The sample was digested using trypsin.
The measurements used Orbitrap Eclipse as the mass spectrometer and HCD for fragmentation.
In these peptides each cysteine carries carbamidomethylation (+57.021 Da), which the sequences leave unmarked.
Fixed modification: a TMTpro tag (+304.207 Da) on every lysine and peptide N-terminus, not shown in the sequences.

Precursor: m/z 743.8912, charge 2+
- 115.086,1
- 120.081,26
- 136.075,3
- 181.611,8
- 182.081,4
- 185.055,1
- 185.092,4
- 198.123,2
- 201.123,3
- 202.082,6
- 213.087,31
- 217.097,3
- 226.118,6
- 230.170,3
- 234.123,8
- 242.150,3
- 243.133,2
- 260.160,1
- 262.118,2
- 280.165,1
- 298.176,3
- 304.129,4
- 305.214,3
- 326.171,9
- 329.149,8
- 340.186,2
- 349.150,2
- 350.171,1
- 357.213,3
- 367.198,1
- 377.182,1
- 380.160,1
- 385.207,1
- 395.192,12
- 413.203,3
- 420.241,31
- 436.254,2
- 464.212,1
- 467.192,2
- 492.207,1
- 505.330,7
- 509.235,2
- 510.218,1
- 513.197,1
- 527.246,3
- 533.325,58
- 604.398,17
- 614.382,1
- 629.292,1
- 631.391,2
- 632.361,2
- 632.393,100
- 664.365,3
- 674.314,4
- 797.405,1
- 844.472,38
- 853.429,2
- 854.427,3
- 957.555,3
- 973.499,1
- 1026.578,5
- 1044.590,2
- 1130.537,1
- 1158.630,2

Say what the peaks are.
  182.081 y1
  329.149 y2
  420.241 b1
  533.325 b2
  632.393 b3
  844.472 b5
  957.555 b6
  1044.590 b7
  1158.630 b8
  513.197 y4-NH3
  614.382 b3-H2O
  1026.578 b7-H2O
  505.330 a2
  604.398 a3
  185.092 PD-CO internal
  201.123 LS internal
  202.082 SN internal
  213.087 PD internal
  234.123 NF-CO internal
  262.118 NF internal
  326.171 PDL internal
  349.150 SNF internal
  413.203 PDLS internal
  527.246 PDLSN internal
  674.314 PDLSNF internal
  120.081 imm. F
  136.075 imm. Y
  305.214 whole tag

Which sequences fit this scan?
DLVPDLSNFY
Estimated confidence: confident, 99%

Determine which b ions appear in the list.
b1, b2, b3, b5, b6, b7 and b8.